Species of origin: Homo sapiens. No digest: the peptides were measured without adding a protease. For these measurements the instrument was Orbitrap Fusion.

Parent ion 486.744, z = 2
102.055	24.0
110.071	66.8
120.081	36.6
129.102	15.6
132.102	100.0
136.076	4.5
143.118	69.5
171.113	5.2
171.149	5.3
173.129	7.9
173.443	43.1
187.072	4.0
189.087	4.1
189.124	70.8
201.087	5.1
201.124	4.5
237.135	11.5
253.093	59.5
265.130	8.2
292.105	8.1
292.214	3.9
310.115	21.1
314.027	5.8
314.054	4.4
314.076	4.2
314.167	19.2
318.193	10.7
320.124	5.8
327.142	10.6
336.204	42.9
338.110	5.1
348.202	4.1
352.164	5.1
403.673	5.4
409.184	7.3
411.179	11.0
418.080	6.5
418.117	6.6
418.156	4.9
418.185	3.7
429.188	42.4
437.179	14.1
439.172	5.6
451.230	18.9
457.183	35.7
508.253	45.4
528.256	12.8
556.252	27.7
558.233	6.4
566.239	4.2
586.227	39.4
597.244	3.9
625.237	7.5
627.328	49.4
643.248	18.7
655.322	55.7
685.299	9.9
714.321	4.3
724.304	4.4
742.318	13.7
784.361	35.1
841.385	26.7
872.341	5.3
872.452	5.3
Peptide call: VVHDGFEGL
Estimated probability: 0.99
PTMs: none; Molecular formula: C44H65N11O14; Calculated mass: 971.4712 Da; Share of listed intensity explained: 60%; Bonds covered: 6 of 8; Observed mass: 971.473 Da
Identified fragments:
102.055	imm. E
110.071	imm. H
120.081	imm. F
132.102	y1
171.113	y2-H2O
171.149	a2
187.072	EG internal
189.124	y2
237.135	VH internal
253.093	HD internal
310.115	HDG internal
318.193	b3-H2O
320.124	DGF internal
336.204	b3
352.164	VHD internal
409.184	VHDG internal
451.230	b4
457.183	HDGF internal
508.253	b5
627.328	a6
655.322	b6
784.361	b7
841.385	b8